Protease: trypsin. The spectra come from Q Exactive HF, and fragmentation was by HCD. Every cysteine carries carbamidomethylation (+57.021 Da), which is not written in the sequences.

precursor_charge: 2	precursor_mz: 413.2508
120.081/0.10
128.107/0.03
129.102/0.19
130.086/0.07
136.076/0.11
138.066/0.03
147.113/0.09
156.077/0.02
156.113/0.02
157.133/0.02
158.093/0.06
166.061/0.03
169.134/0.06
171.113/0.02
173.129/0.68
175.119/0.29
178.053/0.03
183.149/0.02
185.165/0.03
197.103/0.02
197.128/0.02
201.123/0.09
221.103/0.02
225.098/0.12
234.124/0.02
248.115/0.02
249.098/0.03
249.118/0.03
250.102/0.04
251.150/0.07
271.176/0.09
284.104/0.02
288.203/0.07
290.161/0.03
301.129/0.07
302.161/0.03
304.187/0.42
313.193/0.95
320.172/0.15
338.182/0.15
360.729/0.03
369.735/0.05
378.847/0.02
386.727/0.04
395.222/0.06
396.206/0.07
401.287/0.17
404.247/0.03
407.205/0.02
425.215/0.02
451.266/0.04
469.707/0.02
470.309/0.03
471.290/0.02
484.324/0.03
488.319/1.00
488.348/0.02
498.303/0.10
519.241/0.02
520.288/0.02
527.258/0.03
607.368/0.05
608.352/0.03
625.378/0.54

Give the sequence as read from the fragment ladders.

A precursor at m/z 413.2508 with charge 2+ means a neutral mass of 824.487 Da.

y ions: C-terminus first, starting mass water plus a proton (19.018):
y1 175.119: +156.101 = R
y2 288.203: +113.084 = L/I
y3 401.287: +113.084 = L/I
y4 488.319: +87.032 = S
y5 625.378: +137.059 = H
How far from the last y ion to MH+? 200.12 = a gap that may be L/I + S, or T + V (this step gives no order)

The b series goes from the N-terminus, and its starting value is a proton (1.007):
b2 201.123: +200.116 = a gap that may be L/I + S, or T + V (this step gives no order)
b3 338.182: +137.059 = H
b4 425.215: +87.033 = S
Last b -> MH+ - H2O (whole peptide): 382.27 = a stretch of undetermined residues

From these steps alone: <200.116>HSLLR. I and L are not distinguished.

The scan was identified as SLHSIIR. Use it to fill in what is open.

- SL: calculated 200.116, observed 200.116
Calculated mass 824.487 Da; observed 824.487 Da.

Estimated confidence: very high, 99%
Ion assignments:
m/z 488.32: y4
m/z 313.19: y5²⁺
m/z 173.13: a2
m/z 625.38: y5
m/z 304.19: y5-H2O²⁺
m/z 175.12: y1
m/z 401.29: y3
m/z 338.18: b3
m/z 320.17: b3-H2O
m/z 225.10: internal HS
m/z 271.18: y2-NH3
m/z 201.12: b2
m/z 288.20: y2
m/z 251.15: internal LH
m/z 158.09: y1-NH3
m/z 369.74: y6²⁺
m/z 607.37: y5-H2O
m/z 451.27: internal LHSI
m/z 360.73: y6-H2O²⁺
m/z 608.35: y5-NH3
m/z 404.25: precursor-H2O²⁺
m/z 470.31: y4-H2O
m/z 425.22: b4
m/z 520.29: b5-H2O
m/z 471.29: y4-NH3
m/z 197.10: internal HS-CO
m/z 407.21: b4-H2O